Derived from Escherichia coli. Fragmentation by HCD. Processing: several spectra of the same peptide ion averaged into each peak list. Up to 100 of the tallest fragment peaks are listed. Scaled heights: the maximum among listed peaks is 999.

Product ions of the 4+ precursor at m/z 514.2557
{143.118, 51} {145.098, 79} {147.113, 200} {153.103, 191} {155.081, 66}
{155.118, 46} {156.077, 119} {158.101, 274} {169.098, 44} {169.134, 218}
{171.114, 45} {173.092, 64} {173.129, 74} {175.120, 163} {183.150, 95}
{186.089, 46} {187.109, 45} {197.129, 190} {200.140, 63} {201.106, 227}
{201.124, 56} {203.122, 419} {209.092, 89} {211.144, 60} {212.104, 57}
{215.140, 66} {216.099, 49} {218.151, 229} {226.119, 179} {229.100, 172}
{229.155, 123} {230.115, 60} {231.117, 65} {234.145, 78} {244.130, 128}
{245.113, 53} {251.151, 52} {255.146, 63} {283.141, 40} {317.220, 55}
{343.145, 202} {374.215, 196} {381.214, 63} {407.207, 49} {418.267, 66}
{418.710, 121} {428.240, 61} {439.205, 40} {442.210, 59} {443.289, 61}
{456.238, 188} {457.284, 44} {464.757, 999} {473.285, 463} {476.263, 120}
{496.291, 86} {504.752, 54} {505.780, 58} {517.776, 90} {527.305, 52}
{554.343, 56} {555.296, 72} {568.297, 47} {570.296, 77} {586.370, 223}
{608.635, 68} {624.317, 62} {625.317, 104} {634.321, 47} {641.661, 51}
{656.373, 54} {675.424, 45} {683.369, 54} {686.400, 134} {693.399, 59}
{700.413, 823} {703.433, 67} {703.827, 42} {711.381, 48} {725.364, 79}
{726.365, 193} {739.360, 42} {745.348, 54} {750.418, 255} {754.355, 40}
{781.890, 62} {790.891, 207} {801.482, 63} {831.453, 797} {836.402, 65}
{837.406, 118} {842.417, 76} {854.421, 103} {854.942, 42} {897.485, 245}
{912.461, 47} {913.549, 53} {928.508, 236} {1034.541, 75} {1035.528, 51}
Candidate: MVDKSQETTHFGFQTVAK
Reliability: secure
Chemical formula: C90H140N24O29S
Calculated mass: 2052.9939 Da
Bonds covered: 13 of 17
From protein: Ubiquinone/menaquinone biosynthesis C-methyltransferase UbiE (ubiE, P0A887)
Location: 1-18
Protein's organism: Escherichia coli
Fragment ions:
147.11 y1
200.14 y2-H2O
201.12 y2-NH3
203.12 a2
218.15 y2
231.12 b2
317.22 y3
418.27 y4
517.78 y9 2+
568.30 y10 2+
570.30 y15 3+
608.64 y16 3+
641.66 y17 3+
693.40 y6
750.42 y7
781.89 y14-H2O 2+
790.89 y14 2+
854.94 y15 2+
897.49 y8
912.46 y16 2+
1034.54 y9
1035.53 y9 13C